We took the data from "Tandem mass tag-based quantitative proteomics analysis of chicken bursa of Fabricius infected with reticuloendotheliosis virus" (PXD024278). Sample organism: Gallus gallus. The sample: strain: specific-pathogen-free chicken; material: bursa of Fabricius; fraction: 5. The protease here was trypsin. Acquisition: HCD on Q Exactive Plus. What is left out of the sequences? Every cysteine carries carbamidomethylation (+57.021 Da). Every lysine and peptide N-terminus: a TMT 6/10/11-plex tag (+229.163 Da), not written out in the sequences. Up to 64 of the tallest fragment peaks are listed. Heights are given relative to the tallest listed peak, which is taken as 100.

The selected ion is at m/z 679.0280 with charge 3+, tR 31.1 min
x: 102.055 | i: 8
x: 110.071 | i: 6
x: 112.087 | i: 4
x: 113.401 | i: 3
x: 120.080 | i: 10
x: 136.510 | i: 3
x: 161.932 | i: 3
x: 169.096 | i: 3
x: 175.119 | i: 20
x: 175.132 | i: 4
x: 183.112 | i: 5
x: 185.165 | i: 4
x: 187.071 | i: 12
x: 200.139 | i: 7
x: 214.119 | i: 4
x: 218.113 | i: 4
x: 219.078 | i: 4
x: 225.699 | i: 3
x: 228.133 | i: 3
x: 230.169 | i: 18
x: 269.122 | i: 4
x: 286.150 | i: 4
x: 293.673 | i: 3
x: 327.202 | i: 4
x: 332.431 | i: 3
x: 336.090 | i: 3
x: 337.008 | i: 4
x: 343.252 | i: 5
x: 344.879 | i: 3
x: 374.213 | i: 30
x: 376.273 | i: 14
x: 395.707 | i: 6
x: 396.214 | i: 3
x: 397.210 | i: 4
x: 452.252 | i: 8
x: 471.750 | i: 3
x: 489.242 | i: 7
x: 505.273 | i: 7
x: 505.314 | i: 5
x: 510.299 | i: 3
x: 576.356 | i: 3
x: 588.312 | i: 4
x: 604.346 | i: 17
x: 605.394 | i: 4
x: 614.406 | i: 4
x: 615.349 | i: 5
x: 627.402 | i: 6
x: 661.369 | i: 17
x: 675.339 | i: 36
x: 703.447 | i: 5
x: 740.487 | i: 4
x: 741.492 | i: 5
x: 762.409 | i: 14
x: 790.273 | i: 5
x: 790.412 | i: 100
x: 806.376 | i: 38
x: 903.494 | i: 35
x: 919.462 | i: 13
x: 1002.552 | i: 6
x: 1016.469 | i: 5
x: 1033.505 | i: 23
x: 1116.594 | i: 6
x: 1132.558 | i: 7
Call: SSTVGEIVNLMSVDAQR
Certainty: secure
Mods: only the fixed ones
Formula: C82[13C]4H148N23[15N]O30S
Monoisotopic mass: 2034.0618 Da
Share of listed intensity explained: 72%
Backbone bonds with an ion: 13 of 16
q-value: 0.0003
Source protein: ATP binding cassette subfamily C member 3 (ABCC3, F1NM51)
Species: Gallus gallus
Order not fixed by the main ion series: S1-T3, A15-Q16
Fragment ions:
| m/z | ion |
|---|---|
| 102.055 | Imm-E |
| 112.087 | Imm-R-17 |
| 175.119 | y(1) |
| 187.071 | internal GE |
| 200.139 | internal NL-28 |
| 214.119 | internal VN |
| 219.078 | internal MS |
| 228.133 | internal NL |
| 230.169 | whole tag |
| 286.150 | y(2)-17 |
| 327.202 | internal IVN |
| 374.213 | y(3) |
| 489.242 | y(4) |
| 505.273 | b(3) |
| 576.356 | a(4) |
| 588.312 | y(5) |
| 604.346 | b(4) |
| 661.369 | b(5) |
| 675.339 | y(6) |
| 790.412 | b(6) |
| 806.376 | y(7) |
| 903.494 | b(7) |
| 919.462 | y(8) |
| 1002.552 | b(8) |
| 1016.469 | y(9)-17 |
| 1033.505 | y(9) |
| 1116.594 | b(9) |
| 1132.558 | y(10) |